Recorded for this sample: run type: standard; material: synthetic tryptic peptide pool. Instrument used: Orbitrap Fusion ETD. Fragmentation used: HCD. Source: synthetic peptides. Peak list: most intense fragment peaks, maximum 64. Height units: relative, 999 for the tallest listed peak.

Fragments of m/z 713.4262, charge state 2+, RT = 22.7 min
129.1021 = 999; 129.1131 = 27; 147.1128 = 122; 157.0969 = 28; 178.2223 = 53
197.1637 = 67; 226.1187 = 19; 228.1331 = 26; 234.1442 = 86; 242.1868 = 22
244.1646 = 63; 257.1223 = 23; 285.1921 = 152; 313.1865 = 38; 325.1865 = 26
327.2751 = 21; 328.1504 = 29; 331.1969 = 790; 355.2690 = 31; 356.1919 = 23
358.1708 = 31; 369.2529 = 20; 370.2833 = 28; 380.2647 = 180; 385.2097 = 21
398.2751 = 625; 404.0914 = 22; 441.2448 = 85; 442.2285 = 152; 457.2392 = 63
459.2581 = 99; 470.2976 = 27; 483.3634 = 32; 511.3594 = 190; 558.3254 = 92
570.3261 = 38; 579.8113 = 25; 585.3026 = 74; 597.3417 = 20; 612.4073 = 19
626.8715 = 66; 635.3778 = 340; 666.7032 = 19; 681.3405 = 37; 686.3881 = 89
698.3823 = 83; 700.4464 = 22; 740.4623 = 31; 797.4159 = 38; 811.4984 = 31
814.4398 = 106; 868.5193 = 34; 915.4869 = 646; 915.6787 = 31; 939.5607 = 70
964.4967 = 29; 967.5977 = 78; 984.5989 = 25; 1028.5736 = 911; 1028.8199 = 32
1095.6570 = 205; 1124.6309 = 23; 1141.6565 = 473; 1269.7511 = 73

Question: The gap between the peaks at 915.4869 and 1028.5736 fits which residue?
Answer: Observed 113.0867, residue mass 113.0841, matched to leucine or isoleucine (L/I).

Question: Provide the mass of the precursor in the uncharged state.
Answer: The calculation (m/z − 1.00728) × 2 returns 1424.838 Da.

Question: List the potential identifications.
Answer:
1. GVKIITQQVQPSK | 99%

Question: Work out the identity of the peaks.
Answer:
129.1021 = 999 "a2"; 129.1131 = 27 "?"; 147.1128 = 122 "y1"; 157.0969 = 28 "b2"; 178.2223 = 53 "?"
197.1637 = 67 "?"; 226.1187 = 19 "int. QP"; 228.1331 = 26 "int. QV"; 234.1442 = 86 "y2"; 242.1868 = 22 "int. KI"
244.1646 = 63 "?"; 257.1223 = 23 "int. QQ"; 285.1921 = 152 "b3"; 313.1865 = 38 "y3-H2O"; 325.1865 = 26 "int. VQP"
327.2751 = 21 "?"; 328.1504 = 29 "?"; 331.1969 = 790 "y3"; 355.2690 = 31 "int. KII"; 356.1919 = 23 "int. QQV"
358.1708 = 31 "int. TQQ"; 369.2529 = 20 "?"; 370.2833 = 28 "a4"; 380.2647 = 180 "b4-H2O"; 385.2097 = 21 "?"
398.2751 = 625 "b4"; 404.0914 = 22 "?"; 441.2448 = 85 "y4-H2O"; 442.2285 = 152 "y4-NH3"; 457.2392 = 63 "int. TQQV"
459.2581 = 99 "y4"; 470.2976 = 27 "?"; 483.3634 = 32 "a5"; 511.3594 = 190 "b5"; 558.3254 = 92 "y5"
570.3261 = 38 "?"; 579.8113 = 25 "?"; 585.3026 = 74 "?"; 597.3417 = 20 "?"; 612.4073 = 19 "b6"
626.8715 = 66 "y11-NH3++"; 635.3778 = 340 "y11++"; 666.7032 = 19 "?"; 681.3405 = 37 "?"; 686.3881 = 89 "y6"
698.3823 = 83 "?"; 700.4464 = 22 "?"; 740.4623 = 31 "b7"; 797.4159 = 38 "y7-NH3"; 811.4984 = 31 "?"
814.4398 = 106 "y7"; 868.5193 = 34 "b8"; 915.4869 = 646 "y8"; 915.6787 = 31 "?"; 939.5607 = 70 "?"
964.4967 = 29 "?"; 967.5977 = 78 "b9"; 984.5989 = 25 "?"; 1028.5736 = 911 "y9"; 1028.8199 = 32 "?"
1095.6570 = 205 "b10"; 1124.6309 = 23 "y10-NH3"; 1141.6565 = 473 "y10"; 1269.7511 = 73 "y11"

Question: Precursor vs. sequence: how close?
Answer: Calc. m/z 713.4248, error +1.9 ppm.